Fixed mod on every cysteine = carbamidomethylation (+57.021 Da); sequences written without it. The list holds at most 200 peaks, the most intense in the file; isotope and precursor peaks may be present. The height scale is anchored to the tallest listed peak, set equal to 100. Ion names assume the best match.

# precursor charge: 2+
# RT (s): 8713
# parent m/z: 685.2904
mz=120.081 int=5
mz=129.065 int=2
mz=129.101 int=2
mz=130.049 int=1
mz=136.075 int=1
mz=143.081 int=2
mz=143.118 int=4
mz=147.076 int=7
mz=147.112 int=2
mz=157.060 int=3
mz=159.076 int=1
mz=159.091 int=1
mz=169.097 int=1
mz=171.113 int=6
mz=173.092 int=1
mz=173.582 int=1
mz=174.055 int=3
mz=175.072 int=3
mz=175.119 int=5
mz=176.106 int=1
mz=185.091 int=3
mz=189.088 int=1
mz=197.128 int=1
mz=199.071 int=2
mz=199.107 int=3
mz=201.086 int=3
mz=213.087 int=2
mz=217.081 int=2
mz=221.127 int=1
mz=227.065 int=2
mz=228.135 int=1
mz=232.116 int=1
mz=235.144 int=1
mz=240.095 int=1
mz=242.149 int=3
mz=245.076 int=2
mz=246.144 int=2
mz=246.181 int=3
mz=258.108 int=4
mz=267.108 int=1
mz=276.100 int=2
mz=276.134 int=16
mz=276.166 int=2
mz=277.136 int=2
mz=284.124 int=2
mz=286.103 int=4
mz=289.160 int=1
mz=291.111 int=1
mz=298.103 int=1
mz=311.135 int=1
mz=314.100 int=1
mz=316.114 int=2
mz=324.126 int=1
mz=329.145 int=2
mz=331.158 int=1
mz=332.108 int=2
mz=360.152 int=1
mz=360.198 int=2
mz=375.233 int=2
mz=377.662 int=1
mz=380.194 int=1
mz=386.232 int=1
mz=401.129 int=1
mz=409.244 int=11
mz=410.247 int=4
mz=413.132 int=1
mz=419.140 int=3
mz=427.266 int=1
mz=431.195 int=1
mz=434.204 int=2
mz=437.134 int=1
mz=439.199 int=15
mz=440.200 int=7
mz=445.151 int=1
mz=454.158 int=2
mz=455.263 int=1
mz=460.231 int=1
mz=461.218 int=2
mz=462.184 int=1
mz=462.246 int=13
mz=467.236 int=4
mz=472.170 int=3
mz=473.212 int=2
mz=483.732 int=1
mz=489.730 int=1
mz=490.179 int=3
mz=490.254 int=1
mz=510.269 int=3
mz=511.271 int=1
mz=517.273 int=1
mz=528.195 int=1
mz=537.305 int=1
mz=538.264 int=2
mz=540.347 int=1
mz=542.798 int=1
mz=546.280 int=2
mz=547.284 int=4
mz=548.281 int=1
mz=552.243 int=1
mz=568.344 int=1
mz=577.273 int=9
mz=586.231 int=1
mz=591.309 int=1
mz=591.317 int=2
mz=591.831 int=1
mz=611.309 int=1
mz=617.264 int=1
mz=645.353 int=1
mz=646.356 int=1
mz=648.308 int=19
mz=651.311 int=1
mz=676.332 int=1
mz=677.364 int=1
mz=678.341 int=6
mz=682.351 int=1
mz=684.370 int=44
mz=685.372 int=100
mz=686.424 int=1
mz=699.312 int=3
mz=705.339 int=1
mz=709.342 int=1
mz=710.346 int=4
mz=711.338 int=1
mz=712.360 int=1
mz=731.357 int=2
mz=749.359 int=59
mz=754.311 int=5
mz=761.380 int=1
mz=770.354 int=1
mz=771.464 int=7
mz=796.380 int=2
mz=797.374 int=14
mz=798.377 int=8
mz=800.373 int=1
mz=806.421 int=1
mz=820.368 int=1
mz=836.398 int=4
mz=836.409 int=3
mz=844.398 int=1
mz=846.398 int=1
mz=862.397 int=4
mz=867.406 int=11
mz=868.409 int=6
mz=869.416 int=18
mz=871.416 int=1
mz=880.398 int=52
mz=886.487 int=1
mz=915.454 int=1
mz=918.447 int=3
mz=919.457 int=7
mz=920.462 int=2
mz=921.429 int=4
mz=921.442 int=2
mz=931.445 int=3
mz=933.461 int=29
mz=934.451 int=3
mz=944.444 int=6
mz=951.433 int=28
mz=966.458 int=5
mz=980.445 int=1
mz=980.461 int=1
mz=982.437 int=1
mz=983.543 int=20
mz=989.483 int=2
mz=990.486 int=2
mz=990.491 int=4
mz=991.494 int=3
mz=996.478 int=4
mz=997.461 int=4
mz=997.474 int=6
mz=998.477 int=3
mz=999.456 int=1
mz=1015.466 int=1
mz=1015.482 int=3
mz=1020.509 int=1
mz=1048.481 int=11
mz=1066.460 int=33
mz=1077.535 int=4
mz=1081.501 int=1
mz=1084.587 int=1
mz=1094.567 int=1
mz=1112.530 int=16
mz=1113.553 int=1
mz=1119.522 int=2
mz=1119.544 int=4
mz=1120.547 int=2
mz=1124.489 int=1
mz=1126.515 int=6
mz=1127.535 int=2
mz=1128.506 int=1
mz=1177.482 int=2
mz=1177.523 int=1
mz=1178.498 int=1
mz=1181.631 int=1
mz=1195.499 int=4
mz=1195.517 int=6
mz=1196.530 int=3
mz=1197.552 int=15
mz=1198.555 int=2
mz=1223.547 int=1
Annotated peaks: a2 (147.076); b2-H2O (157.060); Imm-W (159.091); b2 (175.072); y1 (175.119); y2 (276.166); b3-H2O (286.103); internal EDA-H2O (298.103); internal SED-H2O (314.100); internal EDA (316.114); internal SED (332.108); b4-H2O (401.129); b4 (419.140); a5 (462.184); y3 (462.246); b5-H2O (472.170); b5 (490.179); y4 (577.273); y5 (648.308); y6-H2O (731.357); y6 (749.359); y7-H2O (862.397); y7 (880.398); y8 (951.433); y9 (1066.460); y10-H2O (1177.482); y10 (1195.499)
Shortlist:
1. SSEDAMTADWTR (confidence 99%)
Molecular formula: C55H84N16O23S
Theoretical neutral mass: 1368.5616 Da
Explained intensity: 29%
Bond coverage: 10 of 11
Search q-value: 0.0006
Precursor neutral mass: 1368.566 Da
Stretches of unproven order: none

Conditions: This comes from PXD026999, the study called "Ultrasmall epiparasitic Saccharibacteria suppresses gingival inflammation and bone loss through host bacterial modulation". The sample comes from Schaalia odontolytica. Sample conditions: material: cell wall; medium: brain heart infusion (BHI) broth; time: 24 h growth; extract: mutanolysin-released cell wall proteins. Digestion was done with trypsin. MS/MS acquired on Orbitrap Fusion.